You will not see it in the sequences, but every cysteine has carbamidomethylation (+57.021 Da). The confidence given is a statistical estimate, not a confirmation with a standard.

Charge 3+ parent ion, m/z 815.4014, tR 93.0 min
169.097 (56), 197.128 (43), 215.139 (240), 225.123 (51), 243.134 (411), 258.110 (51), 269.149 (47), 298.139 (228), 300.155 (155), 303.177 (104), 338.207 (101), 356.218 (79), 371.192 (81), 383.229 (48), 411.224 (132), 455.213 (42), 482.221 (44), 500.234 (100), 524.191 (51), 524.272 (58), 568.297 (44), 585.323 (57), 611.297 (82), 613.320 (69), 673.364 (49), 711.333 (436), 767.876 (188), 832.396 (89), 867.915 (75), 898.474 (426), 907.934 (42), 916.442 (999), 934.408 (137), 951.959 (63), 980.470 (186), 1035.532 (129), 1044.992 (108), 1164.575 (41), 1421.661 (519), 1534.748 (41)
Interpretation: ELLEGAPAELPCEHPQGALEQR (secure, 99%)
Molecular formula: C104H166N30O36S | Monoisotopic mass: 2443.1802 Da | Intensity explained: 90% | Cleavages seen: 14 of 21 | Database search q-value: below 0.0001
Explained peaks: {"y2": 303.177, "y6": 673.364, "y8": 898.474, "y9": 1035.532, "y10": 1164.575, "y12": 1421.661, "y12^2": 711.333, "y13": 1534.748, "y13^2": 767.876, "y14^2": 832.396, "y15^2": 867.915, "y16^2": 916.442, "y17^2": 951.959, "y18^2": 980.470, "y19^2": 1044.992, "b2": 243.134, "b3": 356.218, "b6": 613.320, "y16-NH3^2": 907.934, "b2-H2O": 225.123, "b3-H2O": 338.207, "b5-H2O": 524.272, "a2": 215.139, "a6": 585.323, "int AP": 169.097, "int EQ": 258.110, "int PAE": 298.139, "int LEG": 300.155, "int LEQ": 371.192, "int PAEL": 411.224, "int PCEH": 524.191}

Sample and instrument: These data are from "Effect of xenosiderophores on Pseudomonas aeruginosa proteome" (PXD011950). The sample derives from Pseudomonas aeruginosa PAO1. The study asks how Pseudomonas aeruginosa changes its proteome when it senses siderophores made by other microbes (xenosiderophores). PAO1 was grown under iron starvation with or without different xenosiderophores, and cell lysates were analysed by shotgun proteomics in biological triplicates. Sample conditions: strain: PAO1; material: cell lysate; medium: iron-starvation medium. Enzyme used for proteolysis: trypsin. Instrument: Q Exactive.